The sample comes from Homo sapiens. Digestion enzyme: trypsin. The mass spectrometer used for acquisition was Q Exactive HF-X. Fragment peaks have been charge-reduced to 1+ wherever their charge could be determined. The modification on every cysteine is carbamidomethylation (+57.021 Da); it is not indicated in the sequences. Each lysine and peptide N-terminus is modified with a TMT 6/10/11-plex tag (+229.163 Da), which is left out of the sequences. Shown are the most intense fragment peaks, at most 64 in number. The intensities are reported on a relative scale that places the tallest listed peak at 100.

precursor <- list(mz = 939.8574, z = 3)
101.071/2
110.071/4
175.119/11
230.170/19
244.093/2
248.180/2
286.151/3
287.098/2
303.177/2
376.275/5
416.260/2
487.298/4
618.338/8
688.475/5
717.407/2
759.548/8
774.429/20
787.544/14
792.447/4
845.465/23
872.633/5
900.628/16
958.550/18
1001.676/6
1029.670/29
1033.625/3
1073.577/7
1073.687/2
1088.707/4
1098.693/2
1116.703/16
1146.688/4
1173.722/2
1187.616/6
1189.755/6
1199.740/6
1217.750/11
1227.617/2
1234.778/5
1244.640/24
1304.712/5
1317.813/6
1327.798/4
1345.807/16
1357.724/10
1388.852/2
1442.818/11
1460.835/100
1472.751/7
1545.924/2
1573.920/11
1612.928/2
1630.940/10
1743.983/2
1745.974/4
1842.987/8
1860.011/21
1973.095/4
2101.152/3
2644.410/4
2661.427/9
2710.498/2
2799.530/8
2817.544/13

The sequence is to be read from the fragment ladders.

Since the precursor at m/z 939.8574 has charge 3+, its neutral mass is 2816.550 Da.

The y ladder begins at 19.018 (water plus a proton) and is read from the C-terminus:
y1 175.119: +156.101 = R
y2 303.177: +128.058 = Q
y3 416.260: +113.083 = L/I
y4 487.298: +71.038 = A
y5 618.338: +131.040 = M
y6 717.407: +99.069 = V
y7 774.429: +57.022 = G
y8 845.465: +71.036 = A
y9 958.550: +113.085 = L/I
y10 1073.577: +115.027 = D
y11 1187.616: +114.039 = N
y12 1244.640: +57.024 = G
y13 1357.724: +113.084 = L/I
y14 1472.751: +115.027 = D
Subtract the last y ion from the whole peptide (MH+): 1344.81 = an unresolved gap

b ladder, starting at 1.007 for a proton, read from the N-terminus:
b2 688.475: +687.468 = possibly K(+229.16) + T, after taking off the terminal +229.16
b3 787.544: +99.069 = V
b4 900.628: +113.084 = L/I
b5 1029.670: +129.042 = E
b6 1116.703: +87.033 = S
b7 1217.750: +101.047 = T
b8 1345.807: +128.057 = Q
b9 1460.835: +115.028 = D
b10 1573.920: +113.085 = L/I
b11 1630.940: +57.020 = G
b13 1860.011: +229.071 = possibly D + N
b14 1973.095: +113.084 = L/I
b(n) 2101.152: +128.057 = possibly Q, or A + G

These singly charged ions give only part of the sequence: [gap 687.468]VLESTQDLGNDLAGVMALQR. Read L as L or I.

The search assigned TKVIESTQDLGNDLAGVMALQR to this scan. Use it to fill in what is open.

[+229.1629]-TK[+229.1629] accounts for the 687.468 gap (calc. 687.469).
The peptide's calculated mass is 2816.547 Da.

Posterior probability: 99%
Peak identities: 101.071 [Imm-Q]; 175.119 [y1]; 230.170 [cleaved tag]; 244.093 [int. QD]; 286.151 [y2-NH3]; 287.098 [int. GND]; 303.177 [y2]; 416.260 [y3]; 487.298 [y4]; 618.338 [y5]; 688.475 [b2]; 717.407 [y6]; 759.548 [a3]; 774.429 [y7]; 787.544 [b3]; 845.465 [y8]; 872.633 [a4]; 900.628 [b4]; 958.550 [y9]; 1001.676 [a5]; 1029.670 [b5]; 1073.577 [y10]; 1088.707 [a6]; 1098.693 [b6-H2O]; 1116.703 [b6]; 1187.616 [y11]; 1189.755 [a7]; 1199.740 [b7-H2O]; 1217.750 [b7]; 1227.617 [y12-NH3]; 1244.640 [y12]; 1317.813 [a8]; 1327.798 [b8-H2O]; 1345.807 [b8]; 1357.724 [y13]; 1442.818 [b9-H2O]; 1460.835 [b9]; 1472.751 [y14]; 1545.924 [a10]; 1573.920 [b10]; 1612.928 [b11-H2O]; 1630.940 [b11]; 1842.987 [b13-NH3]; 1860.011 [b13]; 1973.095 [b14]; 2101.152 [b16]; 2817.544 [p]